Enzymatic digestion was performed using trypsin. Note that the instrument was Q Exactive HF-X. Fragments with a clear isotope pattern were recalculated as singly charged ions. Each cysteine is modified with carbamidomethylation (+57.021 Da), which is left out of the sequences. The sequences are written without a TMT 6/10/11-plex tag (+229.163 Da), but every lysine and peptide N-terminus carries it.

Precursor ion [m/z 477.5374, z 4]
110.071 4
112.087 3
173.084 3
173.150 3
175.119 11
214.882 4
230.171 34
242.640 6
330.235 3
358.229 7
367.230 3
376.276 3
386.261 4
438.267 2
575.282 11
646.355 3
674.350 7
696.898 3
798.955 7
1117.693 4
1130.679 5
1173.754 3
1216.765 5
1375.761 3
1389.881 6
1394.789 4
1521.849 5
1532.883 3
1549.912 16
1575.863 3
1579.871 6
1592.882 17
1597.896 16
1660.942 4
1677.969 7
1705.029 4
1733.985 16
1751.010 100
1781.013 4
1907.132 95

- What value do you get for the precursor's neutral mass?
  1906.120 Da, found by subtracting 1.00728 from the m/z and multiplying the difference by 4.

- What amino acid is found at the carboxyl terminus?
  Arginine, i.e. R.

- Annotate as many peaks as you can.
  * 175.119 = y1
* 1389.881 = y8
* 1549.912 = y9
* 358.229 = b1
* 575.282 = b3
* 674.350 = b4
* 1130.679 = b6
* 1375.761 = b8
* 1117.693 = y5-NH3
* 1216.765 = y6-NH3
* 1532.883 = y9-NH3
* 330.235 = a1
* 646.355 = a4
* 1907.132 = precursor
* 112.087 = immonium R-NH3
* 230.171 = intact tag

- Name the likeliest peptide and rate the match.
  QCGVVKMNKR
Estimated confidence: 99%
Also possible: nothing close